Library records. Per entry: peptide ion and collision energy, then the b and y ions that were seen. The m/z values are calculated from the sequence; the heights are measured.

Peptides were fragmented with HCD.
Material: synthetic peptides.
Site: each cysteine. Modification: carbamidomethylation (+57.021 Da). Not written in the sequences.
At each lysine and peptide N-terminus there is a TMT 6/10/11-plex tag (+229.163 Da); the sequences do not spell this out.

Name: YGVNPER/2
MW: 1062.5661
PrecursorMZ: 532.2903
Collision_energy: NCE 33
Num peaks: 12
175.119 100 y1
304.162 2 y2
393.234 16 b1
401.214 13 y3
450.255 15 b2
515.257 10 y4
549.323 33 b3
614.326 4 y5
663.366 88 b4
671.347 26 y6
760.419 3 b5
889.462 48 b6

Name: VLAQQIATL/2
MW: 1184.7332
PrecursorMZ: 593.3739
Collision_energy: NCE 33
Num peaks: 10
132.102 4 y1
233.150 33 y2
304.187 3 y3
329.239 5 b1
442.323 13 b2
513.360 32 b3
641.418 40 b4
769.477 100 b5
882.561 26 b6
953.598 17 b7

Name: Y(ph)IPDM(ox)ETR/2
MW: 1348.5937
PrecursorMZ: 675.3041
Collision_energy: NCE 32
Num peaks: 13
175.119 32 y1
276.167 57 y2
405.209 11 y3
473.200 29 b1
552.245 47 y4
586.284 39 b2
683.337 2 b3
764.324 12 y6
798.364 100 b4
877.408 5 y7
945.399 6 b5
1074.442 13 b6
1175.489 5 b7

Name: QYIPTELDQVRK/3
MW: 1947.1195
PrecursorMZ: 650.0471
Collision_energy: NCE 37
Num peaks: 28
266.692 2 y2++
316.226 3 y3++
358.229 51 b1
376.276 29 y1
380.256 100 y4++
437.769 3 y5++
494.311 35 y6++
521.292 62 b2
532.377 3 y2
558.832 3 y7++
609.356 3 y8++
634.376 93 b3
657.883 94 y9++
714.425 20 y10++
759.504 8 y4
786.933 4 b11++
795.956 44 y11++
832.477 6 b5
874.531 4 y5
961.519 15 b6
987.615 2 y6
1074.603 2 b7
1116.657 2 y7
1189.630 13 b8
1217.705 2 y8
1314.758 35 y9
1427.842 2 y10
1590.905 3 y11

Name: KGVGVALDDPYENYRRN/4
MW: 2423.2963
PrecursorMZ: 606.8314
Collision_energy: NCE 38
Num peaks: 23
133.061 2 y1
289.162 3 y2
294.218 5 b1++
304.667 3 y4++
322.728 5 b2++
361.688 8 y5++
372.263 9 b3++
400.773 18 b4++
450.308 26 b5++
485.826 39 b6++
507.741 1 y7++
542.368 10 b7++
556.268 100 y8++
587.428 2 b1
599.882 30 b8++
613.781 4 y9++
644.450 1 b2
657.395 85 b9++
705.922 1 b10++
743.518 2 b3
800.539 1 b4
841.400 2 y14++
899.608 1 b5

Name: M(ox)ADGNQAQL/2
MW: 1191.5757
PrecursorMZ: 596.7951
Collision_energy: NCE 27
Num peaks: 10
260.160 42 y2
331.198 11 y3
377.206 5 b1
448.243 11 b2
563.270 20 b3
620.291 11 b4
734.334 30 b5
862.393 53 b6
933.430 100 b7
1061.488 5 b8